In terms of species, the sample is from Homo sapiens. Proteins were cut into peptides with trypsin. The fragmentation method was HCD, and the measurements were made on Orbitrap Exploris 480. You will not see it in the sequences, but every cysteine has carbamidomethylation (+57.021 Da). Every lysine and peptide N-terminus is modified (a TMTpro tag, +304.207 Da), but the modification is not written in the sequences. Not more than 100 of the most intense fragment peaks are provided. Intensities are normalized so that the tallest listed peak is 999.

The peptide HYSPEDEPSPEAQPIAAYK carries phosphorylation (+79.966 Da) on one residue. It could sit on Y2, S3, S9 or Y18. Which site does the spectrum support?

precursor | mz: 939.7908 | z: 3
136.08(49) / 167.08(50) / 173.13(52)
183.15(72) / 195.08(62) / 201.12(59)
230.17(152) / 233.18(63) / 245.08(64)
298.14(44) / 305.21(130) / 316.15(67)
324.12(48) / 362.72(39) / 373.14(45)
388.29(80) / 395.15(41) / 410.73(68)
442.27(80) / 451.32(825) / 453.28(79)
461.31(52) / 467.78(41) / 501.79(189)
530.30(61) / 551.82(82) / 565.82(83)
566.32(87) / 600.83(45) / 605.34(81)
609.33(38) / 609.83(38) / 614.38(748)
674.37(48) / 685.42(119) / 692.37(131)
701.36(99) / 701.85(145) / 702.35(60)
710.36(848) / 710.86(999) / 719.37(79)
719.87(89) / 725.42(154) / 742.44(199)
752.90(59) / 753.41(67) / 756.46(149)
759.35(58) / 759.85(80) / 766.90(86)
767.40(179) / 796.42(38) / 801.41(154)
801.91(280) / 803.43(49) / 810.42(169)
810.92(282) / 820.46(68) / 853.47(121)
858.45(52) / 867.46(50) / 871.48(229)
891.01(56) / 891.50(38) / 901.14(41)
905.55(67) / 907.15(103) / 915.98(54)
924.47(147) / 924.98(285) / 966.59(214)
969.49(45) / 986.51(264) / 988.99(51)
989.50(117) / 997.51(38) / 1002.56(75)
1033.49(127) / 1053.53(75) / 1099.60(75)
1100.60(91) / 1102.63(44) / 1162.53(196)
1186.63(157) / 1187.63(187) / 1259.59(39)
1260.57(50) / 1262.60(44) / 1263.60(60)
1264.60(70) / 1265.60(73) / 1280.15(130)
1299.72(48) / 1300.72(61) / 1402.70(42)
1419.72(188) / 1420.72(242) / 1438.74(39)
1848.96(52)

With the modification at S9, the peptide reads HYSPEDEPS[+79.9663]PEAQPIAAYK. What is seen for b3 at 692.37, b6 at 1033.49 and b7 at 1162.53 fits S9 and does not fit S3. There is a fit between b3 at 692.37, b6 at 1033.49 and b7 at 1162.53 and S9, and none between b3 at 692.37, b6 at 1033.49 and b7 at 1162.53 and Y2. What is seen for y2 at 614.38, y4 at 756.46 and y6 at 966.59 fits S9 and does not fit Y18.

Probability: 99%
Annotation: 451.32 [y1]; 614.38 [y2]; 966.59 [y6]; 1162.53 [b7]; 756.46 [y4]; 692.37 [b3]; 305.21 [tag ion]; 1033.49 [b6]; 685.42 [y3]; 605.34 [b2]; 442.27 [b1]; 136.08 [Y immonium]; 298.14 [internal-PEA]; 1259.59 [b8]